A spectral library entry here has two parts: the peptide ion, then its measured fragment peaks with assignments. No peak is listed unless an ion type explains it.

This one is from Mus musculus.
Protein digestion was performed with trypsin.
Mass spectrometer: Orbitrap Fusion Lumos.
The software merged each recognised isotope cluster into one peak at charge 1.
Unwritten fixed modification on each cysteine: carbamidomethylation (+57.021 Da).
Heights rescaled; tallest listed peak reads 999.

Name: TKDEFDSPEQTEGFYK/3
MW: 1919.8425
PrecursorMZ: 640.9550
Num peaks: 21
230.150 256 b2+
310.177 415 y2+
355.161 191 int(PEQ)
427.707 207 y7-H2O++
457.247 203 y3+
514.271 640 y4+
540.754 297 y9-H2O++
541.249 186 y9-NH3++
621.282 213 b5+
643.311 361 y5+
736.317 194 b6+
744.360 999 y6+
805.340 461 b7-H2O+
823.355 625 b7+
854.409 205 y7-H2O+
855.405 809 y7-NH3+
872.424 474 y7+
983.458 302 y8-H2O+
1001.463 513 y8+
1049.453 178 b9+
1098.515 980 y9+
Conf.: 0.99

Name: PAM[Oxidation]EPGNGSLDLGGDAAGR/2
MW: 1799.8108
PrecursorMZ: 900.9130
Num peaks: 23
169.097 45 b2+
232.139 31 y2+
252.134 24 b3-CH4SO+
277.086 48 int(M[Oxidation]E)
316.133 148 b3+
374.215 116 y4+
381.178 76 b4-CH4SO+
417.180 44 a4+
445.177 111 b4+
599.248 50 b6+
603.286 92 y7+
670.321 30 y15-NH3++
716.370 171 y8+
831.399 118 y9+
891.908 33 precursor-H2O++
944.483 43 y10+
1031.521 30 y11+
1088.535 134 y12+
1259.596 63 y14+
1338.641 75 y15-H2O+
1356.651 999 y15+
1467.666 24 y16-H2O+
1485.676 57 y16+
Conf.: 0.99

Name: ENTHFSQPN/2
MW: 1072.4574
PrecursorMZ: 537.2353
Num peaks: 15
110.071 104 imm H
133.061 94 y1+
213.087 226 y2-NH3+
230.114 999 y2+
454.206 105 a4+
464.190 189 b4-H2O+
482.207 197 b4+
601.277 102 a5+
611.260 178 b5-H2O+
629.269 168 b5+
698.295 150 b6-H2O+
716.308 101 b6+
826.352 143 b7-H2O+
827.339 46 b7-NH3+
844.363 94 b7+
Conf.: 0.99

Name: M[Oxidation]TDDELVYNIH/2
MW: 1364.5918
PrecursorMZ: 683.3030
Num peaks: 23
136.076 121 imm Y
156.077 999 y1+
185.092 89 b2-CH4SO+
221.096 205 a2+
249.091 267 b2+
269.162 286 y2+
358.165 123 int(DEL)
360.105 106 int(DDE)
377.184 213 int(VYN)
383.205 331 y3+
391.200 90 int(YNI)
461.137 82 b4-H2O+
473.188 108 int(DDEL)
479.149 136 b4+
546.271 779 y4+
590.180 93 b5-H2O+
608.190 108 b5+
645.339 365 y5+
758.425 223 y6+
869.450 85 y7-H2O+
887.474 138 y7+
1002.501 99 y8+
1218.566 86 y10+
Conf.: 0.99